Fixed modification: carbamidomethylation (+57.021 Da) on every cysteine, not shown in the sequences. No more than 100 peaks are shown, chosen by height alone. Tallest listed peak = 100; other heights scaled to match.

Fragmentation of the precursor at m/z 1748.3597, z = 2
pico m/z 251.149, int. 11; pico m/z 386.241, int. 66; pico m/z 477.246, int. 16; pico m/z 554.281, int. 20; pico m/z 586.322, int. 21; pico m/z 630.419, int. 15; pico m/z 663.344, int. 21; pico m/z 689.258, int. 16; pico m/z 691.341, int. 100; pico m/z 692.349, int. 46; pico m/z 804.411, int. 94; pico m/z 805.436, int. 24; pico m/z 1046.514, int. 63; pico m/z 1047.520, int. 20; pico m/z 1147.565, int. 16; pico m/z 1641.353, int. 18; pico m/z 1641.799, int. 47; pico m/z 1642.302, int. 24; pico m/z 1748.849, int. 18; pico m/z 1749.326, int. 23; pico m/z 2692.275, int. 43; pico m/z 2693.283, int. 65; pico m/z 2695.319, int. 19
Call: VDPELHIPENIEEMLSVNAFATPTFDAEPAAK
Confidence in the match: 0.60
Runners-up: n/a
Neutral mass: 3494.705 Da
Fragment assignments: {"691.34": "b(6)", "386.24": "y(4)", "2693.28": "y(25) iso1", "1046.51": "y(10)", "692.35": "b(6) iso1", "2692.28": "y(25)", "586.32": "y(6)", "663.34": "a(6)", "554.28": "b(5)", "1047.52": "y(10) iso1", "477.25": "internal PELH", "1147.57": "y(11)", "251.15": "internal LH"}

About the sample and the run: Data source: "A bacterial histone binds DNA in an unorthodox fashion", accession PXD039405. Recorded for this sample: organism: Bdellovibrio bacteriovorus; material: cells; extract: whole cell extract; method: Q Exactive, HCD, 120 min gradient. Enzyme used for proteolysis: trypsin. Fragmentation mode: HCD.